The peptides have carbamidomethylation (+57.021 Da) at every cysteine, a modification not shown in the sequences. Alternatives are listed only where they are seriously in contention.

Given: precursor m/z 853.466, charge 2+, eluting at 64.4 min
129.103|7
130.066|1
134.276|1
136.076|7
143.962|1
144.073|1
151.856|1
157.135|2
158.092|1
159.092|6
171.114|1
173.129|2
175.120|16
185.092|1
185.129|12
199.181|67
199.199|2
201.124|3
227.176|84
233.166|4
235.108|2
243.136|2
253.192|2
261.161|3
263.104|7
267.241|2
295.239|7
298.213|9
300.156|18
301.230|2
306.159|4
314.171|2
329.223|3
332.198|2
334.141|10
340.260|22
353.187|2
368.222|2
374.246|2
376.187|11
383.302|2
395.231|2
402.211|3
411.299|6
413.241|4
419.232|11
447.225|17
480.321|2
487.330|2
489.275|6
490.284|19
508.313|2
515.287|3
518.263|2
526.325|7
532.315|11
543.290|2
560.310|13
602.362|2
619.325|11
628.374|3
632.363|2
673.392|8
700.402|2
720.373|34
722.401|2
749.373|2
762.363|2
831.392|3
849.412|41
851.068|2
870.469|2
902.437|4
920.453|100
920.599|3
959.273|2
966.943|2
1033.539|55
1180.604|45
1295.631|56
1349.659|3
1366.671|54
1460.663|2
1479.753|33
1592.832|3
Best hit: ILLAN(+0.98)FLAQ(+0.98)TEALMR [99%]
Backbone bonds with an ion: 13 of 14
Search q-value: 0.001
Source protein: Glucose-6-phosphate isomerase (GPI, P06744)
Observed mass: 1704.917 Da
Fragment matches:
y1: 175.120
y2: 306.159
y4: 490.284
y5: 619.325
y6: 720.373
y7: 849.412
y8: 920.453
y9: 1033.539
y10: 1180.604
y11: 1295.631
y12: 1366.671
y13: 1479.753
y14: 1592.832
b2: 227.176
b3: 340.260
b4: 411.299
b5: 526.325
b6: 673.392
y1-NH3: 158.092
y8-H2O: 902.437
b5-H2O: 508.313
a2: 199.181
a4: 383.302
int(LA-CO): 157.135
int(LA): 185.129
int(FL-CO): 233.166
int(N(+0.98)F-CO): 235.108
int(FL): 261.161
int(N(+0.98)F): 263.104
int(LLA): 298.213
int(LAN(+0.98)): 300.156
int(LAQ(+0.98)): 314.171
int(FLA): 332.198
int(AN(+0.98)F): 334.141
int(N(+0.98)FL): 376.187
int(LLAN(+0.98)): 413.241
int(LAN(+0.98)F): 447.225

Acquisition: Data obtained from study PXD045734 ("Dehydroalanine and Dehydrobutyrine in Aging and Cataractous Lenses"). Source organism: Homo sapiens. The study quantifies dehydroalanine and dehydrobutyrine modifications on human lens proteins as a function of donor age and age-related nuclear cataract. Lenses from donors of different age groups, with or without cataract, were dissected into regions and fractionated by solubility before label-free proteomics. Sample conditions: material: lens fiber cells; extract: urea-insoluble fraction; lens region: inner nucleus. Proteolysis: trypsin. Instrument: Q Exactive (fragmentation by HCD).